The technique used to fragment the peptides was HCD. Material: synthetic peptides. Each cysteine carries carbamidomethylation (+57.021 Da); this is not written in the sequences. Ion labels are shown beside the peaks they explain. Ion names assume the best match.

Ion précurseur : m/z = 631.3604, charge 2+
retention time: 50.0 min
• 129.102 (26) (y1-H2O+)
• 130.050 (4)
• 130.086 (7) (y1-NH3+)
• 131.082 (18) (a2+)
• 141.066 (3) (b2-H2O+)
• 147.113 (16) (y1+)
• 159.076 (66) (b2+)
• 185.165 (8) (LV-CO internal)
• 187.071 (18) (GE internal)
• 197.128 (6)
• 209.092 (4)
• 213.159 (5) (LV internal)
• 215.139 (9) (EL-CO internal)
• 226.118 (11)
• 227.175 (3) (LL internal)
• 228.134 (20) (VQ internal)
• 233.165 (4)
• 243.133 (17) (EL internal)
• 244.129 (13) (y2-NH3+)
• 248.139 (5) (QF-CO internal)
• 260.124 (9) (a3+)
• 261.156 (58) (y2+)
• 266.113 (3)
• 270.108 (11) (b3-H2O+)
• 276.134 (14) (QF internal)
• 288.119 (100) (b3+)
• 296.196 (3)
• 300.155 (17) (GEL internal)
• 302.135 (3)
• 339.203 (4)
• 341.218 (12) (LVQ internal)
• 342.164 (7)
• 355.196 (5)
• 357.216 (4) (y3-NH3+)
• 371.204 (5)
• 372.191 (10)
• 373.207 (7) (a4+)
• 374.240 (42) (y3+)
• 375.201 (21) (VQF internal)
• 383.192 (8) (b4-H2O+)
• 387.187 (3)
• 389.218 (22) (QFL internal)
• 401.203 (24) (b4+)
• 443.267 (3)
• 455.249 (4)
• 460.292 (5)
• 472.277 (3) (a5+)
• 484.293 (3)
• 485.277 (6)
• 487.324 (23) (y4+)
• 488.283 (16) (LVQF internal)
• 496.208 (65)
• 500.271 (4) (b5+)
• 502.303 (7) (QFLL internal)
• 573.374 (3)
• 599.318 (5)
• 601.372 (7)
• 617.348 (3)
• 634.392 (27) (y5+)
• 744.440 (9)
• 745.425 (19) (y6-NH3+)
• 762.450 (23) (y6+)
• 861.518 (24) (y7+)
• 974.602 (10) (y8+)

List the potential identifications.
  TGELVQFLLNK	99%

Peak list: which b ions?
b2, b3, b4 and b5.